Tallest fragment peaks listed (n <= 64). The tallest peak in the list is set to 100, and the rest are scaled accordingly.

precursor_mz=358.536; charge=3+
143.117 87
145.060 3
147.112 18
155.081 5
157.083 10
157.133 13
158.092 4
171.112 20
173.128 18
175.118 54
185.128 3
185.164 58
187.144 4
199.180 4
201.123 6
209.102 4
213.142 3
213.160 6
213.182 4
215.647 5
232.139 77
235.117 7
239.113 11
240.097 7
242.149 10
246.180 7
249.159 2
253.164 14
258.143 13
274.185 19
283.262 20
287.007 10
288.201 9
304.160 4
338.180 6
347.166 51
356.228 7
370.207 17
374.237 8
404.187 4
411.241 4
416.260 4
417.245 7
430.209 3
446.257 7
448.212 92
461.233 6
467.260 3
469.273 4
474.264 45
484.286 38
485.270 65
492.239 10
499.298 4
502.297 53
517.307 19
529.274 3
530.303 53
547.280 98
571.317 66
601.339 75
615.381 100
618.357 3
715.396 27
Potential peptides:
  TVGSNIQVQK [0.95]
Explained intensity: 23%
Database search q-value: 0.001
Protein's organism: Homo sapiens
Precursor neutral mass: 1072.586 Da
Stretches of unproven order: T1-V2, S4-N5, V8-Q9
Marked peaks:
y1	147.112
a2	173.128
b2	201.123
b3	258.143
y3-H2O	356.228
y3	374.237
y4-H2O	484.286
y4-NH3	485.270
y4	502.297
y5	615.381

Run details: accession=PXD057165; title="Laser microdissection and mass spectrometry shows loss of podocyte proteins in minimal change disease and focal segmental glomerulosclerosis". The sample was taken from Homo sapiens. Experimental condition: material: kidney glomeruli (laser-microdissected, FFPE biopsy); clinical group: membranous nephropathy. Protease: trypsin. Analysis was carried out on Q Exactive.